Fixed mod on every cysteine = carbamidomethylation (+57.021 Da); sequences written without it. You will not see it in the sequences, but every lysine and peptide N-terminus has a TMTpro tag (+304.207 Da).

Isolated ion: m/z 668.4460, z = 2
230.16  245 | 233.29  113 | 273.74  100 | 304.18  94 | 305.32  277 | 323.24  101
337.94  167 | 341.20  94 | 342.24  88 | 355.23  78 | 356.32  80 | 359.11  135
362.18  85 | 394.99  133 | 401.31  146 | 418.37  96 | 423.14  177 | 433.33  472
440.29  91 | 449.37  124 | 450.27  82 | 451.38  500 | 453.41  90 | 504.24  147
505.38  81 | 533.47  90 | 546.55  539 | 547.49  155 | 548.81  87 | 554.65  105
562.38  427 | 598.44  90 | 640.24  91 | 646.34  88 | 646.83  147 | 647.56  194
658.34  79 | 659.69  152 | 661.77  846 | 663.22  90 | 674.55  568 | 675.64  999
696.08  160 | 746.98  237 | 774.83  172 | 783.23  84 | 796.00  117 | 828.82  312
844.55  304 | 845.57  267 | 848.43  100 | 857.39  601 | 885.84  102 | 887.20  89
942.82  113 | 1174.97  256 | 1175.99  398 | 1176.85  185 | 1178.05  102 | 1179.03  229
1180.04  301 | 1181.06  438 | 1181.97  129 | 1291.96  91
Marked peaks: 451.38 -> y1+ +K; 661.77 -> y3+ +PL; 774.83 -> y4+ +L; 362.18 -> b1+ +G; 449.37 -> b2+ +S; 562.38 -> b3+ +L; 675.64 -> b4+ +L; 885.84 -> b6+ +PL; 546.55 -> y2-H2O+; 659.69 -> p-H2O++; 547.49 -> y2-H2O+ 13C
Proposed peptide: GSLLPLK (85%)
Formula: C50[13C]14H112N10[15N]4O15; Monoisotopic mass: 1334.8783 Da; Error: -0.6 ppm; Matched intensity: 31%; Bond coverage: 5 of 6; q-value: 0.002; Protein: Tight junction protein 1 (Tjp1, A0A0U1RPB2); Neutral mass: 1334.877 Da; Order taken from the database: P5-L6

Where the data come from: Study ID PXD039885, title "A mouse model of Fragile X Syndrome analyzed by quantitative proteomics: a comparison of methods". Species sampled: Mus musculus. Digestion: trypsin. Fragmentation: HCD; instrument: Orbitrap Eclipse. Expect fragment mass errors of up to 0.5 m/z.